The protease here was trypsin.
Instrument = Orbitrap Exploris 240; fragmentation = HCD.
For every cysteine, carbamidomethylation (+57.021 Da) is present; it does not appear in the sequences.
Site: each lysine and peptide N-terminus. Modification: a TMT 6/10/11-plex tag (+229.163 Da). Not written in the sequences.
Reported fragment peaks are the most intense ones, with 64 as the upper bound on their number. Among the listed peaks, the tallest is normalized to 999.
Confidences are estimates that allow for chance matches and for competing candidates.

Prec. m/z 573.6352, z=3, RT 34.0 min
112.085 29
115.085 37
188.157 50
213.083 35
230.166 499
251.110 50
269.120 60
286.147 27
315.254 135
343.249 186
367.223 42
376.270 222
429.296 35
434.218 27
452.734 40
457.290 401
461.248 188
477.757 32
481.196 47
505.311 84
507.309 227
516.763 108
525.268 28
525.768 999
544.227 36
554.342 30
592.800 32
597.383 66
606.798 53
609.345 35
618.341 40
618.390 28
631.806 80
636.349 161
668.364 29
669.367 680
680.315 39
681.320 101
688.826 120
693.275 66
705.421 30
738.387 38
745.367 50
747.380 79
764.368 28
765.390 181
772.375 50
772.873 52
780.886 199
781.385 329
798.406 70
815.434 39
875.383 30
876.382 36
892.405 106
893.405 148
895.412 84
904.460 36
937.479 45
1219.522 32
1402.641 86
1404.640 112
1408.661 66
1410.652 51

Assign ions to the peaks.
| m/z | ion |
|---|---|
| 376.270 | y1 +K |
| 507.309 | y2 +M |
| 636.349 | y3 +E |
| 765.390 | y4 +E |
| 461.248 | y5 2+ +R |
| 525.768 | y6 2+ +E |
| 631.806 | y8 2+ +PD |
| 688.826 | y9 2+ +N |
| 343.249 | b1 +I |
| 457.290 | b2 +N |
| 554.342 | b3 +P |
| 669.367 | b4 +D |
| 798.406 | b5 +E |
| 477.757 | b6 2+ +R |
| 606.798 | b8 2+ +EE |
| 618.341 | y3-H2O |
| 747.380 | y4-H2O |
| 904.460 | y5-NH3 |
| 452.734 | y5-NH3 2+ |
| 516.763 | y6-H2O 2+ |
| 680.315 | y9-NH3 2+ |
| 781.385 | b5-NH3 |
| 937.479 | b6-NH3 |
| 315.254 | a1 |
| 429.296 | a2 |
| 213.083 | PD internal |
| 286.147 | ER internal |
| 544.227 | EREE internal |
| 112.085 | imm R-NH3 |
| 230.166 | intact tag |

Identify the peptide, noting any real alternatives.
INPDEREEMK
Estimated confidence: 0.99
Alternatives: none

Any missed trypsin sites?
The sequence shows 1: after R6.